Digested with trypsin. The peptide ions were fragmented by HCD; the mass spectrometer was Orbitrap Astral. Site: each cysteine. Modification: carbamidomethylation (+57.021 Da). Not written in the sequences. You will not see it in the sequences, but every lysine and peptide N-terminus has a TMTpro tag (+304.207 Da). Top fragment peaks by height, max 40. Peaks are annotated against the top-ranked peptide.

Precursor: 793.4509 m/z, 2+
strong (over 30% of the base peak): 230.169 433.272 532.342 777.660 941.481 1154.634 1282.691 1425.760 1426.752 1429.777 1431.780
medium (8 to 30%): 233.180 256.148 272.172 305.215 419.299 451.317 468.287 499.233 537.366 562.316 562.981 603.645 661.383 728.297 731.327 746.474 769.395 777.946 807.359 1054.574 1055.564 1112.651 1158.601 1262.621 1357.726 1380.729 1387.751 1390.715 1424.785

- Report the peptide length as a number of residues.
  Residues: 13.

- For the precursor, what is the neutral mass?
  1584.887 Da, which is the difference m/z − 1.00728 multiplied by 2.

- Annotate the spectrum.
  y2 = 272.172 | cleaved tag = 305.215 | b1 = 433.272 | b2 = 532.342 | b4 = 746.474 | y8 = 769.395 | y10 = 941.481 | y11 = 1054.574

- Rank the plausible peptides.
  QVLTAPGSAGQPR
Reliability: 99%

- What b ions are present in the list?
  b1, b2 and b4.

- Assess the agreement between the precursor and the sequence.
  Calc. m/z 793.4527, error -2.3 ppm.

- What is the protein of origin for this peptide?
  Kelch domain-containing protein 4 (KLHDC4, Q8TBB5), residues 400 to 412.

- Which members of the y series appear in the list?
  y2, y8, y10 and y11.